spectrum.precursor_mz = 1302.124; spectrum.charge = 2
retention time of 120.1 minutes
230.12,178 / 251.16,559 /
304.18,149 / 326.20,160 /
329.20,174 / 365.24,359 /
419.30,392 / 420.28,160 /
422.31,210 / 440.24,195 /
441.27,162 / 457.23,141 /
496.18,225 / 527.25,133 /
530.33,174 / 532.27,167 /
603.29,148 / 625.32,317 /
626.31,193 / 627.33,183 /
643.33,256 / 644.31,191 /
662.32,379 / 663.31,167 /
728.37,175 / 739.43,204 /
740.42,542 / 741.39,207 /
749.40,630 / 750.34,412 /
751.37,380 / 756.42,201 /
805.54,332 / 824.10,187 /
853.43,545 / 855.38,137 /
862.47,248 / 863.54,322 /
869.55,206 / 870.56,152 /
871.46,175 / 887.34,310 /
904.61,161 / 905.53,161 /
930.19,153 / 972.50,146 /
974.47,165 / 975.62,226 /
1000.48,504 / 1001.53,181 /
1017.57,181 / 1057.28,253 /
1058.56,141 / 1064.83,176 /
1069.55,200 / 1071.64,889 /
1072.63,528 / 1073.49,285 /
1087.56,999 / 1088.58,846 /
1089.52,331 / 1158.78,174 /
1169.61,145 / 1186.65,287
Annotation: 974.47 -> y8; 1071.64 -> y9; 251.16 -> b2; 365.24 -> b3; 496.18 -> b4; 625.32 -> b5; 740.42 -> b6; 853.43 -> b7; 1000.48 -> b8; 1186.65 -> b10; 1169.61 -> b10-NH3; 972.50 -> a8; 741.39 -> b6 iso1; 1001.53 -> b8 iso1; 1072.63 -> y9 iso1
Best match: LHNMEDLFGEVM[Oxidation]VPTEEVVEIR via the M+1 peak
Match confidence: 0.25
Competing matches: LHNMEDLFGEVM[Oxidation]VPTEEVVEIR[Deamidated] [0.10]
Measured neutral mass: 2602.233 Da (M+1 peak)

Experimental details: The proteins underwent trypsin digestion. MS2 spectra: HCD, acquired on Orbitrap Fusion. Low-resolution MS/MS; allow 0.5 m/z on fragment masses.